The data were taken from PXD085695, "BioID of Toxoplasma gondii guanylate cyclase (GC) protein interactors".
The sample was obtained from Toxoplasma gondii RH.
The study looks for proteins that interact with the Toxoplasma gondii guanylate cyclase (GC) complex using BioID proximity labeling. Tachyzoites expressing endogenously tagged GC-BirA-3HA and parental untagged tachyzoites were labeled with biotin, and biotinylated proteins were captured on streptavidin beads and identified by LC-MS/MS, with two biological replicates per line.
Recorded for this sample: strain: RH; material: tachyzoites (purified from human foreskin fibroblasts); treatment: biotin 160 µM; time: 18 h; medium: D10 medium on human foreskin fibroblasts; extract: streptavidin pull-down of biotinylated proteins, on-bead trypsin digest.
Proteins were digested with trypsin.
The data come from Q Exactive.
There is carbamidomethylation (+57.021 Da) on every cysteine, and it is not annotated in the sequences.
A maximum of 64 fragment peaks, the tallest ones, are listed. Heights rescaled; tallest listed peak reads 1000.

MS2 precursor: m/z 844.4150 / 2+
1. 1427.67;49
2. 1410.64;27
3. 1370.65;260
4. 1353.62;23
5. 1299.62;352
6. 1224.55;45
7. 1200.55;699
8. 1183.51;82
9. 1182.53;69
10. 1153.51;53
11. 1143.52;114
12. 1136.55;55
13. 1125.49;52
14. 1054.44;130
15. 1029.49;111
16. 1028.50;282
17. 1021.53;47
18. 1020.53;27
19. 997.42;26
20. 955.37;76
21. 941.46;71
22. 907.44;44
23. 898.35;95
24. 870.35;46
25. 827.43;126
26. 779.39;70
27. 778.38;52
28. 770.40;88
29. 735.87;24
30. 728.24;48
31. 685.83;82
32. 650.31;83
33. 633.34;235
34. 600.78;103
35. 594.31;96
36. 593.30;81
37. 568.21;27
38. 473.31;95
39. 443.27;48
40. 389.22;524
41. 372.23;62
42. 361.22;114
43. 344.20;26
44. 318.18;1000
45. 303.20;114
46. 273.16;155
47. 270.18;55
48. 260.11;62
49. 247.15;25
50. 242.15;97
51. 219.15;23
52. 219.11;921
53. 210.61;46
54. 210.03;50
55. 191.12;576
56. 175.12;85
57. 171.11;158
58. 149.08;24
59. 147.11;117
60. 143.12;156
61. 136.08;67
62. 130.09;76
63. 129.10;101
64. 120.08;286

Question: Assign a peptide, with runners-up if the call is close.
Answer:
  AFVAVGDSNGHCGLGVK	very high

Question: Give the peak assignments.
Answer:
* 120.08 = immonium F
* 129.10 = y1-18
* 130.09 = y1-17
* 143.12 = int. VA-28
* 147.11 = y1
* 171.11 = int. VA
* 191.12 = a2
* 219.11 = b2
* 219.15 = int. FV-28
* 247.15 = int. FV
* 270.18 = int. VAV
* 303.20 = y3
* 318.18 = b3
* 361.22 = a4
* 389.22 = b4
* 473.31 = y5
* 600.78 = y12(2+)
* 633.34 = y6
* 650.31 = y13(2+)
* 685.83 = y14(2+)
* 770.40 = y7
* 827.43 = y8
* 941.46 = y9
* 1028.50 = y10
* 1143.52 = y11
* 1182.53 = y12-18
* 1183.51 = y12-17
* 1200.55 = y12
* 1299.62 = y13
* 1353.62 = y14-17
* 1370.65 = y14

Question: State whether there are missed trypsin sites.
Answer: No, none.